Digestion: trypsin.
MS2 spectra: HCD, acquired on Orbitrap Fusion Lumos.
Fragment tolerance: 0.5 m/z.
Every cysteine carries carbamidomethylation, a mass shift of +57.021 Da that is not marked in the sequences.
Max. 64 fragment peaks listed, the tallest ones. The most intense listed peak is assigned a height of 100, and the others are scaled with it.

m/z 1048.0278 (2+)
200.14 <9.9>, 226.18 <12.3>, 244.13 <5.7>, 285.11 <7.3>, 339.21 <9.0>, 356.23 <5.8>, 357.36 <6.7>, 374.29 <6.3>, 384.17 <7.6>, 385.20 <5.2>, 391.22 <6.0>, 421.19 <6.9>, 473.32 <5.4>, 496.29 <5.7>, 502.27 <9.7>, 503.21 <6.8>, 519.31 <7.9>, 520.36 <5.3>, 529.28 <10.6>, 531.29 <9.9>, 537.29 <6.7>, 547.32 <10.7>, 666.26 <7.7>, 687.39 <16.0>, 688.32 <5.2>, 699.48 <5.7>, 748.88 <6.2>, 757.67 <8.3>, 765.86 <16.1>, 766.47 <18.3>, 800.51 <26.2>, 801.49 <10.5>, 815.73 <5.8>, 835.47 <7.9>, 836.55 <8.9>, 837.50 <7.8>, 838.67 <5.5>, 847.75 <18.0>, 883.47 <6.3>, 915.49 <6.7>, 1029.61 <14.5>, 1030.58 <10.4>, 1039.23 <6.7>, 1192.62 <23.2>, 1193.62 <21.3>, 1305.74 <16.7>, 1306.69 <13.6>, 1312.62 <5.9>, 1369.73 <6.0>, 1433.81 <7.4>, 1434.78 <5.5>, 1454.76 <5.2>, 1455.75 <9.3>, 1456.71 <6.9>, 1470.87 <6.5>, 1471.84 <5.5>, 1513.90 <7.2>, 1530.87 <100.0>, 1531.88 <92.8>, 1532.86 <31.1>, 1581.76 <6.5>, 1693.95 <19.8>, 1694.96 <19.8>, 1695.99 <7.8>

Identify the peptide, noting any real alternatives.
GTGSVYPQLYNDLGVNLER
ID confidence: 0.99

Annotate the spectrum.
285.11: b4-H2O | 374.29: a5 | 384.17: b5-H2O | 531.29: y4 | 537.29: a6 | 547.32: b6-H2O | 687.39: y6 | 688.32: y6 M+1 | 765.86: y13²⁺ | 800.51: y7 | 801.49: y7 M+1 | 847.75: y14²⁺ | 915.49: y8 | 1029.61: y9 | 1030.58: y9 M+1 | 1039.23: parent-H2O²⁺ | 1192.62: y10 | 1193.62: y10 M+1 | 1305.74: y11 | 1306.69: y11 M+1 | 1433.81: y12 | 1434.78: y12 M+1 | 1513.90: y13-NH3 | 1530.87: y13 | 1531.88: y13 M+1 | 1693.95: y14 | 1694.96: y14 M+1

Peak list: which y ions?
y4, y6, y7, y8, y9, y10, y11, y12, y13 and y14.

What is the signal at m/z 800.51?
m/z 800.51 is y7: the last 7 residues (LGVNLER), charge 1+.

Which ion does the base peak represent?
m/z 1530.87 is labelled y13, which refers to the last 13 residues (PQLYNDLGVNLER), charge 1+.

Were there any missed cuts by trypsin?
Zero missed sites.